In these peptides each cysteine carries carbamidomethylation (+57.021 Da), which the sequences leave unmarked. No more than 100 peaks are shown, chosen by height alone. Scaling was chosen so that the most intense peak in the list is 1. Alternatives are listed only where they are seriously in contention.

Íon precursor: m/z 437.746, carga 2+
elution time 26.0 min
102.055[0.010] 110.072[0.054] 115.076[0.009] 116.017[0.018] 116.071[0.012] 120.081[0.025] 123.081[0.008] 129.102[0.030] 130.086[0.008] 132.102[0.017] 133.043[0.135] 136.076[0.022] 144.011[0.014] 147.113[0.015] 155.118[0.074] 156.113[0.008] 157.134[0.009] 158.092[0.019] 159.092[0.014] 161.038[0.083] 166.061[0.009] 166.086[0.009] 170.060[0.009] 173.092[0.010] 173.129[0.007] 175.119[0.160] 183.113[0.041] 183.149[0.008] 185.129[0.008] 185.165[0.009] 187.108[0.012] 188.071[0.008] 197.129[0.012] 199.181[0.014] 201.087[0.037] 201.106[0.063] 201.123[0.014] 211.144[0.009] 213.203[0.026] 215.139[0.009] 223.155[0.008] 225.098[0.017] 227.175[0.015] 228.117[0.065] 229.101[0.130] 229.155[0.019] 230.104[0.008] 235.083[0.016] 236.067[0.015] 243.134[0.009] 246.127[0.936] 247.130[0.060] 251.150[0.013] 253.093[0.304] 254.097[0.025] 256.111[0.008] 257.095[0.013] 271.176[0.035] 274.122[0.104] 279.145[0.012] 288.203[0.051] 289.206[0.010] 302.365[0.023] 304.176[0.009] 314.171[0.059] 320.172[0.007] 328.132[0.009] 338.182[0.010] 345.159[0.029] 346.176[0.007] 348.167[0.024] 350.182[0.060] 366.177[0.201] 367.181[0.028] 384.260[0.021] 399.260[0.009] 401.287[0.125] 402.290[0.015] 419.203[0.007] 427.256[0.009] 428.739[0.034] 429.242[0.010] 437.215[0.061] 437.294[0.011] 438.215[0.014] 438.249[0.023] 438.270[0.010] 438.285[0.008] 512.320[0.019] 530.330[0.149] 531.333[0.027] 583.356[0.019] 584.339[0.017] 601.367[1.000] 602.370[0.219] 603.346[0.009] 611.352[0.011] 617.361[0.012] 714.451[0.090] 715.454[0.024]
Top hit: LCAELLR (0.70); CLAELLR (0.30)
Observed mass: 873.477 Da
Annotation for the leading candidate:
  175.12 y(1) +R
  288.20 y(2) +L
  401.29 y(3) +L
  530.33 y(4) +E
  601.37 y(5) +A
  274.12 b(2) +LC
  345.16 b(3) +A
  158.09 y(1)-NH3
  271.18 y(2)-NH3
  384.26 y(3)-NH3
  512.32 y(4)-H2O
  583.36 y(5)-H2O
  584.34 y(5)-NH3
  256.11 b(2)-H2O
  246.13 a(2)
  428.74 precursor-H2O^2+
  173.09 internal AE-CO
  199.18 internal LL-CO
  201.09 internal AE
  215.14 internal EL-CO
  227.18 internal LL
  243.13 internal EL
  314.17 internal AEL
  427.26 internal AELL
  102.06 immonium E
  133.04 immonium C(cam)
  247.13 a(2) M+1
  289.21 y(2) M+1
  402.29 y(3) M+1
  429.24 precursor-H2O^2+ M+1
  531.33 y(4) M+1
  602.37 y(5) M+1

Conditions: The sample was sourced from Legionella pneumophila. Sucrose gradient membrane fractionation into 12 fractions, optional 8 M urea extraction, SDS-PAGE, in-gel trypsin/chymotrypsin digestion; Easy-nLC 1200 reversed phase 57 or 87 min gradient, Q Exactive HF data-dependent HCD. Protein cleavage by trypsin. The fragments were produced by HCD.